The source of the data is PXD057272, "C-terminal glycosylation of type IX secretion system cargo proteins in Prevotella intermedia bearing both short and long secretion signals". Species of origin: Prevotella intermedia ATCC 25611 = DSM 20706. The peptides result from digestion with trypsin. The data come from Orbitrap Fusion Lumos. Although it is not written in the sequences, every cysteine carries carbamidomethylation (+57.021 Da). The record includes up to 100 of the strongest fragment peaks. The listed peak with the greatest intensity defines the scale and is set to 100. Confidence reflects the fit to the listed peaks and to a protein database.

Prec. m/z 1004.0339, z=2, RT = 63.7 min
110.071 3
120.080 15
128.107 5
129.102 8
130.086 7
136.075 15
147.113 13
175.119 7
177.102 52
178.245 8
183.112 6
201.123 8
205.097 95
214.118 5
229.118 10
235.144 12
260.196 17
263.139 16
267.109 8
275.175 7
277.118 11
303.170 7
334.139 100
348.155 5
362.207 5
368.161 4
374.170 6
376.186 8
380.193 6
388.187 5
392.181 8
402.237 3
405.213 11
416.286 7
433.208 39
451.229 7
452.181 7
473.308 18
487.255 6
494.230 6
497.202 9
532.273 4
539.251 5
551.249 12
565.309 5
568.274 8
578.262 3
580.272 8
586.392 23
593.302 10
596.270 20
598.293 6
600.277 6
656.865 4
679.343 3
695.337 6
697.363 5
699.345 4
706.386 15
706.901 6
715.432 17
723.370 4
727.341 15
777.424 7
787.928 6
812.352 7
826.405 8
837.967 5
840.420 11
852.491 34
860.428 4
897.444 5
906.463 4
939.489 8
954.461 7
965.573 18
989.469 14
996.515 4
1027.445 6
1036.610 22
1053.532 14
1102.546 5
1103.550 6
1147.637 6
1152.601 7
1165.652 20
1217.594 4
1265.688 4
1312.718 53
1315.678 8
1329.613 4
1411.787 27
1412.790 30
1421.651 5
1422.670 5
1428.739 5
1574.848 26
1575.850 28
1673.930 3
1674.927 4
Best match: GFEVYVFEALHEIGGVLK (almost certain, 99%)
PTMs: none
Error: +1.0 ppm
Intensity explained: 72%
Observed mass: 2006.053 Da
Assignments:
110.07  imm(H)
120.08  imm(F)
129.10  y1-H2O
130.09  y1-NH3
136.08  imm(Y)
147.11  y1
177.10  a2
201.12  internal EV-CO
205.10  b2
214.12  internal GGV
229.12  internal EV
235.14  internal VY-CO
260.20  y2
263.14  internal VY
267.11  internal HE
277.12  internal FE
334.14  b3
348.16  internal FEA
362.21  internal VYV
374.17  internal EVY-H2O
376.19  internal FEV
380.19  internal LHE
392.18  internal EVY
405.21  a4
416.29  y4
433.21  b4
451.23  internal EALH
473.31  y5
539.25  internal FEVY
568.27  a5
578.26  b5-H2O
586.39  y6
596.27  b5
656.87  y12++
695.34  b6
715.43  y7
787.93  y14++
852.49  y8
965.57  y9
1036.61  y10
1147.64  y11-H2O
1165.65  y11
1312.72  y12
1411.79  y13
1412.79  y13 iso1
1574.85  y14
1575.85  y14 iso1
1673.93  y15
1674.93  y15 iso1